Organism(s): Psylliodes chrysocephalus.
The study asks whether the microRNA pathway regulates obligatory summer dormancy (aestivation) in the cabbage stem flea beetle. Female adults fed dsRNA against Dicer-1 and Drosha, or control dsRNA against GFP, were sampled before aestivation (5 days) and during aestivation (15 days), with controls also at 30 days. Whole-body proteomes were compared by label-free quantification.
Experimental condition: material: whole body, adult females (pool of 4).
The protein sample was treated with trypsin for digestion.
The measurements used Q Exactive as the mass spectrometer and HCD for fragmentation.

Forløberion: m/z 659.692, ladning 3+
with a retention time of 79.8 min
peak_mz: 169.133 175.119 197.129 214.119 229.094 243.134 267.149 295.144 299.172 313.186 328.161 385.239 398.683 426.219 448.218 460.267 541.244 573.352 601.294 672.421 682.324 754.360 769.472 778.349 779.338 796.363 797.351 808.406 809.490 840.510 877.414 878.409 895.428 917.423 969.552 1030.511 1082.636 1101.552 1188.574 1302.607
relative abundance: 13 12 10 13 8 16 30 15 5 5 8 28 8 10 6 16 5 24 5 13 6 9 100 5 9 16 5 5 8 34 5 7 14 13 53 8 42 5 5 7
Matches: {"FFSSVNNVLEAPVIWVR": 0.99}
PTMs: none
Elemental formula: C94H141N23O24
Share of listed intensity explained: 82%
Bonds covered: 11 of 16
Source protein: NADH dehydrogenase [ubiquinone] 1 beta subcomplex subunit 10 (PSYICH_LOCUS9742, A0A9P0D1Q4)
Taxon: Psylliodes chrysocephalus
Matched peaks: 769.472 (y6); 969.552 (y8); 1082.636 (y9); 840.510 (y7); 267.149 (a2); 385.239 (y6²⁺); 573.352 (y4); 796.363 (b7); 460.267 (y3); 243.134 (internal-LE); 295.144 (b2); 895.428 (b8); 169.133 (internal-PV-CO); 672.421 (y5); 214.119 (internal-VN); 175.119 (y1); 197.129 (internal-PV); 779.338 (b7-NH3); 328.161 (internal-VNN); 229.094 (internal-NN); 878.409 (b8-NH3); 682.324 (b6); 778.349 (b7-H2O); 877.414 (b8-H2O)